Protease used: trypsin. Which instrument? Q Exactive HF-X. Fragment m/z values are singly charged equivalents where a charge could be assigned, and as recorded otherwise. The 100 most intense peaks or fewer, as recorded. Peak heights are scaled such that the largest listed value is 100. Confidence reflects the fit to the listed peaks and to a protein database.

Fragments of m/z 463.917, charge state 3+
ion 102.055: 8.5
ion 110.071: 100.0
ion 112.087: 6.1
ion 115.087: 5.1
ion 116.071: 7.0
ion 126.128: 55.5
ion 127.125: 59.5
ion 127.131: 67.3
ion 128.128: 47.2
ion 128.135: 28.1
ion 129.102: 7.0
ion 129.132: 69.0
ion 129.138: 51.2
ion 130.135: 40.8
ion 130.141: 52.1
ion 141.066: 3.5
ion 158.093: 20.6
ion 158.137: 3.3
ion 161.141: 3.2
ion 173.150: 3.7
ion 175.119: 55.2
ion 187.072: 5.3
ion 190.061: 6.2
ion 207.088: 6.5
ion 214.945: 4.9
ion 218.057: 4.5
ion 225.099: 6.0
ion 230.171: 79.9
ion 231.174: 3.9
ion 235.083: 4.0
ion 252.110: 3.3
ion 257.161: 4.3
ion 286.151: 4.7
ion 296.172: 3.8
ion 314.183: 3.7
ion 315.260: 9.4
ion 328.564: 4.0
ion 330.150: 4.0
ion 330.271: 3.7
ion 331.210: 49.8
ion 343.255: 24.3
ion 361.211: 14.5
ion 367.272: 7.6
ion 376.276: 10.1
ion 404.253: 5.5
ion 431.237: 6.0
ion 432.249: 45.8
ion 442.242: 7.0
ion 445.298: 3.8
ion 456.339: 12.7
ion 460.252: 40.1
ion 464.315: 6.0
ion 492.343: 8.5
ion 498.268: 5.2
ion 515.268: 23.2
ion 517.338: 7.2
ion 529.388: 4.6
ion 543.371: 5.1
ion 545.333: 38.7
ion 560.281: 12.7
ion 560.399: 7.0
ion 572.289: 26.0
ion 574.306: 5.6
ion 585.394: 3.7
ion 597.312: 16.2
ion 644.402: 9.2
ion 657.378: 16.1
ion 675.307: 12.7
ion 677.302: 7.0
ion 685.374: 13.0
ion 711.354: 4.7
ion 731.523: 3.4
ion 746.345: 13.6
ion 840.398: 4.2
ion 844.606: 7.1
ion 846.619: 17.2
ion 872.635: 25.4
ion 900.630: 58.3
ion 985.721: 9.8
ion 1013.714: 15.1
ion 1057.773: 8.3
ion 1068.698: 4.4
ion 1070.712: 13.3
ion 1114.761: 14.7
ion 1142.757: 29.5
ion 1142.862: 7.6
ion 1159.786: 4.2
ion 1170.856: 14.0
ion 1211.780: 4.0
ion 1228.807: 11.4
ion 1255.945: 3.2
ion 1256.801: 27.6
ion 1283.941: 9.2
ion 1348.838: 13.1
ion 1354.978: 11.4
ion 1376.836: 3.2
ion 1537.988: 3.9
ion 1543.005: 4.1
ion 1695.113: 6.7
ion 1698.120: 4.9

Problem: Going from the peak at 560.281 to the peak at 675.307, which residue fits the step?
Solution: They sit 115.026 apart, and that matches aspartate (D) (residue mass 115.027).

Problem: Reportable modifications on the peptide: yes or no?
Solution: Yes, the peptide bears a TMT 6/10/11-plex tag on the N-terminus.

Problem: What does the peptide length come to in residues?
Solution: Number of residues: 10.

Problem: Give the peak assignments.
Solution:
m/z 175.119: y1 +R
m/z 431.237: y3 +QQ
m/z 560.281: y4 +E
m/z 675.307: y5 +D
m/z 746.345: y6 +A
m/z 515.268: y9 2+ +ALV
m/z 361.211: b1 +[+229.1629]-M
m/z 432.249: b2 +A
m/z 545.333: b3 +L
m/z 644.402: b4 +V
m/z 158.093: y1-NH3
m/z 286.151: y2-NH3
m/z 404.253: a2
m/z 517.338: a3
m/z 102.055: imm(E)
m/z 112.087: imm(R-NH3)
m/z 230.171: cleaved tag
m/z 126.128: reporter ion
m/z 127.125: reporter ion
m/z 127.131: reporter ion
m/z 128.128: reporter ion
m/z 128.135: reporter ion
m/z 129.132: reporter ion
m/z 129.138: reporter ion
m/z 130.135: reporter ion
m/z 130.141: reporter ion
m/z 231.174: cleaved tag iso1

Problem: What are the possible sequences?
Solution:
1. [+229.1629]-MALVADEQQR, 99%

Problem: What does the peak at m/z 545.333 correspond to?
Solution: That peak, m/z 545.333, is b3: the first 3 residues (MAL), charge 1+.